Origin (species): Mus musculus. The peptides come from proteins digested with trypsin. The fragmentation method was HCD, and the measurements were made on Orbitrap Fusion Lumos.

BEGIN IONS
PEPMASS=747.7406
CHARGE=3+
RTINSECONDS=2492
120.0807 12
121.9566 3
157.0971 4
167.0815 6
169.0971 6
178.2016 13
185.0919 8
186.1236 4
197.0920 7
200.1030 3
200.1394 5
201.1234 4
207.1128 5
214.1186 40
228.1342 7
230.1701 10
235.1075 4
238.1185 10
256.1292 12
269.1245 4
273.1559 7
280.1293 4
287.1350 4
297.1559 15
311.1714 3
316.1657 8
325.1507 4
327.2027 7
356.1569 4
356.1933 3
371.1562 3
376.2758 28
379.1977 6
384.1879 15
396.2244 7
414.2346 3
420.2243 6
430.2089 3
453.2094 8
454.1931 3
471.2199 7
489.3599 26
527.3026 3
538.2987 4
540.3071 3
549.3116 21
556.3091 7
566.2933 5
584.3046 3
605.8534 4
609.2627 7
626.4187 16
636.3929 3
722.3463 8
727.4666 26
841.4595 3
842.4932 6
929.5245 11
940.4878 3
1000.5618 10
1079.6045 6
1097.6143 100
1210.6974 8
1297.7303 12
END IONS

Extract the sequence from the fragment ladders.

Given a precursor m/z of 747.7406 and a charge of 3+, the neutral mass equals 2240.200 Da.

We read the y series from the C-terminus, starting from water plus a proton (19.018):
y1 376.2758: +357.2580 = K(+229.16)
y2 489.3599: +113.0841 = L/I
y3 626.4187: +137.0588 = H
y4 727.4666: +101.0479 = T
y5 842.4932: +115.0266 = D
y6 929.5245: +87.0313 = S
y7 1000.5618: +71.0373 = A
y8 1097.6143: +97.0525 = P
y9 1210.6974: +113.0831 = L/I
y10 1297.7303: +87.0329 = S
The last y ion falls 943.48 short of MH+, which corresponds to a gap (residues unknown)

Reading from the N-terminal end, the b series starts at a proton (1.007):
b2 214.1186: +213.1113 = a gap that could be G + R, or N + V
b3 327.2027: +113.0841 = L/I
b4 414.2346: +87.0319 = S

Across the two ladders, b 414.2346 to the complement of y 1297.7303: 530.25 = a gap (residues unknown)

Together the steps give <gap 213.1113>LS<gap 530.25>SLPASDTHLK[+229.1629], with each open stretch written as its mass. I and L are not distinguished.

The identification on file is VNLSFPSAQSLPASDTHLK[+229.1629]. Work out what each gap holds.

213.1113: VN, 213.111 by calculation
530.25: FPSAQ, 530.249 by calculation
The whole peptide comes to 2240.200 Da, against 2240.200 measured.

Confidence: firm
Matched peaks: 376.28 (y(1)) | 489.36 (y(2)) | 626.42 (y(3)) | 727.47 (y(4)) | 842.49 (y(5)) | 929.52 (y(6)) | 1000.56 (y(7)) | 1097.61 (y(8)) | 549.31 (y(8)(2+)) | 1210.70 (y(9)) | 605.85 (y(9)(2+)) | 1297.73 (y(10)) | 214.12 (b(2)) | 327.20 (b(3)) | 414.23 (b(4)) | 1079.60 (y(8)-H2O) | 540.31 (y(8)-H2O(2+)) | 197.09 (b(2)-NH3) | 396.22 (b(4)-H2O) | 186.12 (a(2)) | 157.10 (int(PS-CO)) | 167.08 (int(PS-H2O)) | 169.10 (int(PA)) | 185.09 (int(PS)) | 200.10 (int(AQ)) | 200.14 (int(NL-CO)) | 201.12 (int(LS)) | 207.11 (int(SF-CO)) | 228.13 (int(NL)) | 235.11 (int(SF)) | 238.12 (int(PSA-H2O)) | 256.13 (int(PSA)) | 269.12 (int(SAQ-H2O)) | 287.14 (int(SAQ)) | 371.16 (int(PASD)) | 384.19 (int(PSAQ)) | 471.22 (int(PSAQS)) | 584.30 (int(PSAQSL)) | 609.26 (int(PASDTH)) | 120.08 (imm(F)) | 230.17 (tag ion)